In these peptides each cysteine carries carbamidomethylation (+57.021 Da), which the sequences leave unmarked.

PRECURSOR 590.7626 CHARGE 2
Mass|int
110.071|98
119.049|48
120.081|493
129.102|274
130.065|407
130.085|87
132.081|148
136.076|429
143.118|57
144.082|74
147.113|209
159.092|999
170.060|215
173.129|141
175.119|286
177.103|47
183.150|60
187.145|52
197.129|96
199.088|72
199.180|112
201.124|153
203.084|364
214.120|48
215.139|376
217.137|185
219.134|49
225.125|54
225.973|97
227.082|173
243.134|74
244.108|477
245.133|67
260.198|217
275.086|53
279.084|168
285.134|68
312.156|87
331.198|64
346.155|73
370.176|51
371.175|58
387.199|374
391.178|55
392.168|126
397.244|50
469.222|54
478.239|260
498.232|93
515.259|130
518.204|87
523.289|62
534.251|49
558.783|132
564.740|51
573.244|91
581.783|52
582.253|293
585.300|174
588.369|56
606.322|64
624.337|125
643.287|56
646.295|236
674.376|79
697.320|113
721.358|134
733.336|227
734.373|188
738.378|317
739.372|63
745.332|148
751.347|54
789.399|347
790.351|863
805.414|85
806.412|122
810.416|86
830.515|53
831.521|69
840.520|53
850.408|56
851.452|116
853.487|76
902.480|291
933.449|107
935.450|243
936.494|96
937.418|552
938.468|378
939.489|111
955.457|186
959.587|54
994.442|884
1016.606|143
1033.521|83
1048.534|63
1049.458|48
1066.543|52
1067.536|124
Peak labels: y1 (175.119), y3 (387.199), y4 (515.259), y5 (646.295), y6 (733.336), y7 (790.351), y8 (937.418), y9 (994.442), b2 (244.108), b3 (391.178), y3-NH3 (370.176), y4-NH3 (498.232), precursor-NH3^2 (582.253), immonium F (120.081), immonium W (159.092)
Suggested sequence: WGFGSMQPDR - 0.99
Chemical formula: C52H73N15O15S | Explained intensity: 36% | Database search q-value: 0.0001 | Precursor neutral mass: 1179.511 Da | Residues whose order the peaks leave open: P8-D9

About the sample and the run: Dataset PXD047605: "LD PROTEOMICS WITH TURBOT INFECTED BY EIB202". This sample is of Scophthalmus maximus origin. Turbot were injected intraperitoneally with PBS, live Edwardsiella piscicida EIB202, or inactivated EIB202 to test how immune stimulation changes the liver lipid droplet proteome. Liver lipid droplets were isolated 48 hours after injection and analysed by label-free quantitative proteomics. Sample details: material: liver lipid droplets; time: 48 hours post-injection; treatment: PBS injection (control). The protease used was trypsin. Data were collected with HCD fragmentation on Q Exactive HF.